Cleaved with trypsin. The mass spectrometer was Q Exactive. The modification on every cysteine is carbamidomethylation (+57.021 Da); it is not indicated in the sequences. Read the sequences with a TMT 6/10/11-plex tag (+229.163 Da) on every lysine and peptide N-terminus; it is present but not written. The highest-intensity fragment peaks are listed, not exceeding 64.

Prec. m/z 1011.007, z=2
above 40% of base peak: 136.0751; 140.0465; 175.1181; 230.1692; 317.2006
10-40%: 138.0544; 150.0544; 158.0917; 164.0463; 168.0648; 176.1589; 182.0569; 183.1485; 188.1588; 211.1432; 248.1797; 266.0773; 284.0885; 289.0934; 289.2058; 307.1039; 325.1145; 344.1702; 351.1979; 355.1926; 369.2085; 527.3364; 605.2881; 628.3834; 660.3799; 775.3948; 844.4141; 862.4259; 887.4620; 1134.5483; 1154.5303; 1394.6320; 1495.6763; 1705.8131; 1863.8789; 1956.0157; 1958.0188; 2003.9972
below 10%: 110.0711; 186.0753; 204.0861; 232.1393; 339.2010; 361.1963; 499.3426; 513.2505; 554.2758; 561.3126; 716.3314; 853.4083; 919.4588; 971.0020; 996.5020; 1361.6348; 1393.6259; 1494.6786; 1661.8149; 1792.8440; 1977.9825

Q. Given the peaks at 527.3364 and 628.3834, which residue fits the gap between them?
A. For a gap of 101.0470, the match is threonine (T), with residue mass 101.0477.

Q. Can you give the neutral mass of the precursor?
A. In daltons, 2019.999, from (m/z − 1.00728) × 2.

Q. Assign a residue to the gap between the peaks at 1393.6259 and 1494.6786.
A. The observed gap, 101.0527, agrees with the residue mass of threonine (T), 101.0477.

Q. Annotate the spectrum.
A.
* 175.1181 = y1 +R
* 361.1963 = y2 +W
* 561.3126 = y4 +TV
* 660.3799 = y5 +V
* 919.4588 = y8 +GSD
* 1134.5483 = y10 +SQ
* 1393.6259 = y13 +GSD
* 1494.6786 = y14 +T
* 317.2006 = b1 +S
* 527.3364 = b3 +PL
* 628.3834 = b4 +T
* 887.4620 = b7 +GSD
* 1361.6348 = b12
* 158.0917 = y1-NH3
* 344.1702 = y2-NH3
* 289.2058 = a1
* 499.3426 = a3
* 369.2085 = internal-PLTG
* 230.1692 = cleaved tag

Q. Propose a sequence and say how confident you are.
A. SPLTGSDSQGSDVTVWR 99%

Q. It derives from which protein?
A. Uncharacterized protein (NEMVEDRAFT_v1g209976, A7SC30), residues 359 to 375.